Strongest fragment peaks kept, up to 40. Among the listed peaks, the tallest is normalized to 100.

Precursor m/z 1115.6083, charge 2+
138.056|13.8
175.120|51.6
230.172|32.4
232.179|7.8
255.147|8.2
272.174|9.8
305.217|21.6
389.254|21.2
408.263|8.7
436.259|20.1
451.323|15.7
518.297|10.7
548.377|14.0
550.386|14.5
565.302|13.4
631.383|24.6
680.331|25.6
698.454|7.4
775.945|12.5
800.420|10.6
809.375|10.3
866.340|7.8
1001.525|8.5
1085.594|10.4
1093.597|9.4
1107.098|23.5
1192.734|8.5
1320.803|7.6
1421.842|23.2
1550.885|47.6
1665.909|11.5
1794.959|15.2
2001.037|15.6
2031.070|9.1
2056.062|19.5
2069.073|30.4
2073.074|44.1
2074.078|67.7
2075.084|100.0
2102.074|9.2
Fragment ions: 175.120 -> y1; 305.217 -> tag ion; 389.254 -> y3; 408.263 -> a1; 436.259 -> b1; 518.297 -> y4; 565.302 -> b2; 631.383 -> y5; 680.331 -> b3; 775.945 -> y10^2; 800.420 -> b8^2; 809.375 -> b4; 1107.098 -> p-NH3^2; 1192.734 -> y7; 1320.803 -> y8; 1421.842 -> y9; 1550.885 -> y10; 1665.909 -> y11; 1794.959 -> y12
Sequences that fit:
- (tmtpro)-MEDETQK(tmtpro)ELETLR, 0.99
PTMs: a TMTpro tag on the N-terminus and a TMTpro tag on K7
Chemical formula: C82[13C]14H162N20[15N]4O33S
Monoisotopic mass: 2229.1808 Da
Precursor mass error: +9.5 ppm
Cleavages seen: 10 of 12
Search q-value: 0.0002
Source protein: Phosphatidylinositol transfer protein beta isoform (Pitpnb, Q8JZZ5)
Location: 246-258
Observed mass: 2229.202 Da

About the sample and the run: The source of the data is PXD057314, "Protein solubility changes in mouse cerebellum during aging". The sample originates from Mus musculus. The study examines how protein solubility in mouse cerebellum changes with age, profiling soluble and insoluble (insolubilome) tissue fractions. Samples were pooled in one 18-plex TMT set, and each run is one basic pH reverse phase fraction of that pooled mix. Experimental condition: run type: fraction series; material: cerebellum; fraction: 42. The protease used was trypsin. Measured on Orbitrap Exploris 480 (HCD).